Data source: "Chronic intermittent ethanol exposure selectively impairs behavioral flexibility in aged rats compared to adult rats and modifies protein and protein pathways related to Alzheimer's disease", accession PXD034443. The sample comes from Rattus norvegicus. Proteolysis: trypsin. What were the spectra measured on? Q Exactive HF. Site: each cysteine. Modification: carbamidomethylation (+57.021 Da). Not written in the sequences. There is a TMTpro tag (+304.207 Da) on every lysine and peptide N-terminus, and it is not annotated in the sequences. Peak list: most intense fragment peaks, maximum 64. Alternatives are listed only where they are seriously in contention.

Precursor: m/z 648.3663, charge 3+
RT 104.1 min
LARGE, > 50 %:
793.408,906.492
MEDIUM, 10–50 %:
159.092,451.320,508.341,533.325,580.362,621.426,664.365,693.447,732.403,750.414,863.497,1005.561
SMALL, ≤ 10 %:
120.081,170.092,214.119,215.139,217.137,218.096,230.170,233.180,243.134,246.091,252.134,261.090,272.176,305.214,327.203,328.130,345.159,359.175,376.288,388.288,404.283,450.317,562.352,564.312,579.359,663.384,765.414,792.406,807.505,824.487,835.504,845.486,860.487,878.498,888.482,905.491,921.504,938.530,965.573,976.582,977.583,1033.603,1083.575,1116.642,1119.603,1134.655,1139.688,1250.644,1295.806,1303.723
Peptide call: VEMEIVNMLEK 99%
Modified residues: only the fixed ones
Elemental formula: C73[13C]14H149N15[15N]4O25S2
Monoisotopic mass: 1942.0765 Da
Matched intensity: 71%
Cleavages seen: 10 of 10
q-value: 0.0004
Protein: Tropomodulin-1 (Tmod1, P70567)
Species: Rattus norvegicus
Peak identities: 793.408 b4+, 906.492 b5+, 580.362 y2+, 451.320 y1+, 693.447 y3+, 664.365 b3+, 1005.561 b6+, 533.325 b2+, 404.283 b1+, 1119.603 b7+, 938.530 y5+, 824.487 y4+, 562.352 y2-H2O+, 1250.644 b8+, 214.119 internal-VN, 765.414 a4+, 878.498 a5+, 305.214 tag ion, 888.482 b5-H2O+, 218.096 internal-NM-CO, 246.091 internal-NM, 261.090 internal-EM, 376.288 a1+, 921.504 y5-NH3+, 327.203 internal-IVN, 243.134 internal-EI, 359.175 internal-NML, 345.159 internal-VNM, 215.139 internal-EI-CO